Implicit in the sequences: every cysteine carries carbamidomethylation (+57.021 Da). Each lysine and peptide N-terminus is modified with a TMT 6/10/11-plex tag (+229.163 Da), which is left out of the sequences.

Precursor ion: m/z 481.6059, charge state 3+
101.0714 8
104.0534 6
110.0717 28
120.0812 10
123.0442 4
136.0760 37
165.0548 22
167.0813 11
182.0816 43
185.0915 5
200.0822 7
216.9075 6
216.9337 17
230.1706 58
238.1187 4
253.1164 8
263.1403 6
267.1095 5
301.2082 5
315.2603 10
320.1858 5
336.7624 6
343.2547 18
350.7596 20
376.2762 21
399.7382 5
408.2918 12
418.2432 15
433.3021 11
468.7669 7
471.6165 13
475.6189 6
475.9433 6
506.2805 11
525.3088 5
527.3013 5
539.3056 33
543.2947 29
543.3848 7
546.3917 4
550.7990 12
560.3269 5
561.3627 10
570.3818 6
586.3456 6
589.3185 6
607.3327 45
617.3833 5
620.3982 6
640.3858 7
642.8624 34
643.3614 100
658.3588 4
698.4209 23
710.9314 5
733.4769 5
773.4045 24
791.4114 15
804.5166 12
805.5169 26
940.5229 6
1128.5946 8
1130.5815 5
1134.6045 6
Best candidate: AFIHHELLAY (0.99)
Chemical formula: C67[13C]4H104N15[15N]O16
Share of listed intensity explained: 29%
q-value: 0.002
Precursor neutral mass: 1441.796 Da
Termini: one end was not made by the enzyme
Assigned peaks: 110.0717 is immonium H; 120.0812 is immonium F; 136.0760 is immonium Y; 182.0816 is y1; 230.1706 is whole tag; 253.1164 is y2; 301.2082 is b1; 418.2432 is b5++; 539.3056 is b7++; 561.3627 is b3; 698.4209 is b4

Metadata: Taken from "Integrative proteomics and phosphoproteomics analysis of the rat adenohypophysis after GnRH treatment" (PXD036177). Taxon: Rattus norvegicus. Experimental condition: material: adenohypophysis; multiplexed conditions: negative control and GnRH (gonadorelin) treated. Proteins were digested with trypsin. Instrument = Q Exactive HF; fragmentation = HCD.